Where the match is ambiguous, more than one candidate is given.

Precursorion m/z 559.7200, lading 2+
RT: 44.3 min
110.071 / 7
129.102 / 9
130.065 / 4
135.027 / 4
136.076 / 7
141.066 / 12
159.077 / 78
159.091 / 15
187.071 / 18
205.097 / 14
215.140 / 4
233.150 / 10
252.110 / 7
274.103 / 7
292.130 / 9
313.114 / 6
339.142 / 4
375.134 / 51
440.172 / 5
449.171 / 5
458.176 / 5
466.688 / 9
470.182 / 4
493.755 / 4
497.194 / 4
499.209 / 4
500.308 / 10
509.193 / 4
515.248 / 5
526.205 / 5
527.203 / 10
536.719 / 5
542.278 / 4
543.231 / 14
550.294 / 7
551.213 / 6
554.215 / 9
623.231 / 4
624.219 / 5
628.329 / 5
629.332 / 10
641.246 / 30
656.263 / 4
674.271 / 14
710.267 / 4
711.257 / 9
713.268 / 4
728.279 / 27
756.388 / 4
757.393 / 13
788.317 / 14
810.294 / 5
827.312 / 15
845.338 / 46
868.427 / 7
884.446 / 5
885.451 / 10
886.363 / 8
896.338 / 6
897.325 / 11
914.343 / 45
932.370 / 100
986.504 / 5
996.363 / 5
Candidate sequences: {"DASGNMHNSW": 0.99}
Modified residues: none
Molecular formula: C45H63N15O17S
Monoisotopic mass: 1117.4247 Da
Share of listed intensity explained: 59%
Bonds covered: 8 of 9
Protein: Serologically defined colon cancer antigen 8 (SDCCAG8, Q86SQ7)
Protein's organism: Homo sapiens
Neutral mass: 1117.425 Da
Stretches of unproven order: D1-A2
Ion assignments:
* 110.07 = immonium H
* 159.08 = a2+
* 159.09 = immonium W
* 187.07 = b2+
* 205.10 = y1+
* 252.11 = int(HN)
* 274.10 = b3+
* 292.13 = y2+
* 313.11 = b4-H2O+
* 339.14 = int(HNS)
* 440.17 = int(GNMH)
* 458.18 = y8-NH3++
* 466.69 = y8++
* 470.18 = int(MHNS)
* 497.19 = int(NMHN)
* 526.21 = y4-NH3+
* 543.23 = y4+
* 656.26 = y5-H2O+
* 674.27 = y5+
* 713.27 = b7+
* 788.32 = y6+
* 827.31 = b8+
* 845.34 = y7+
* 896.34 = b9-H2O+
* 897.33 = b9-NH3+
* 914.34 = b9+
* 932.37 = y8+
Another precursor seems to contribute: KEQELQQTL (2+), giving y2+ 233.15, b4+ 515.25, b5+ 628.33, b6+ 756.39, b7+ 884.45

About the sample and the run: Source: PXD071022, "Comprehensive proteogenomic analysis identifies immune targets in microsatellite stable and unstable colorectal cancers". Source species: Homo sapiens. Sample conditions: material: primary tumor tissue (large intestine); clinical group: colorectal adenocarcinoma; extract: HLA class I peptides (W6/32 immunoprecipitation). The peptides went into the measurement without being digested by a protease. Which instrument? Orbitrap Ascend.